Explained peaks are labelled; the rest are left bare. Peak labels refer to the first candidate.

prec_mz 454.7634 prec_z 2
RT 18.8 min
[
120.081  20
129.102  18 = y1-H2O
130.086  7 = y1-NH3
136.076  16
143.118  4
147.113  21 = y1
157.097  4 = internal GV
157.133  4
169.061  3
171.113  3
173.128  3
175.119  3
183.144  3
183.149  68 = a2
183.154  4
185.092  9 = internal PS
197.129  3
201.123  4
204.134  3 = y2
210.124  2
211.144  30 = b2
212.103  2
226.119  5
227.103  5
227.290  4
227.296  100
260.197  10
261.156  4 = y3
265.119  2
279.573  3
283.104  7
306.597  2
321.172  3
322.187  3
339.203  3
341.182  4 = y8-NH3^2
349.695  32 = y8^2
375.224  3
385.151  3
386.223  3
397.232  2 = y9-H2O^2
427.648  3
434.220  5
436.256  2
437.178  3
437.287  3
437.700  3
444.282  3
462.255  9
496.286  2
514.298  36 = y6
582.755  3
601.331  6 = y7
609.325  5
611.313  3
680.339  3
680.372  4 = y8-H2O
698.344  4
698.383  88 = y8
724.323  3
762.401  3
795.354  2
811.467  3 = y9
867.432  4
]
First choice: PLPSPGVGGK
Certainty: firm, 99%
Close rivals: none close
Formula: C41H69N11O12; Monoisotopic mass: 907.5127 Da; Error: -0.5 ppm; Bonds covered: 7 of 9; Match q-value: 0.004; Source protein: Collagen alpha-3(VI) chain (COL6A3, P12111); Protein's organism: Homo sapiens; Peptide ends: one end was not made by the enzyme; Order not fixed by the main ion series: P5-V7

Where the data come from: The sample under study is from Homo sapiens. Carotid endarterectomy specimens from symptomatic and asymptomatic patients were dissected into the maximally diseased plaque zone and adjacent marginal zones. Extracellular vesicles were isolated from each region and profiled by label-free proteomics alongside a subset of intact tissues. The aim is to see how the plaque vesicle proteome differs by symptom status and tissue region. Tissue was pulverised and extracted in RIPA buffer. EVs were isolated by collagenase digestion, size exclusion chromatography and density gradient ultracentrifugation. Digestion used the PreOmics iST kit (Lys-C/trypsin). Label-free LC-MS/MS was run on an Orbitrap Exploris 480. The sample was digested using trypsin. Recorded with HCD fragmentation (instrument: Orbitrap Exploris 480).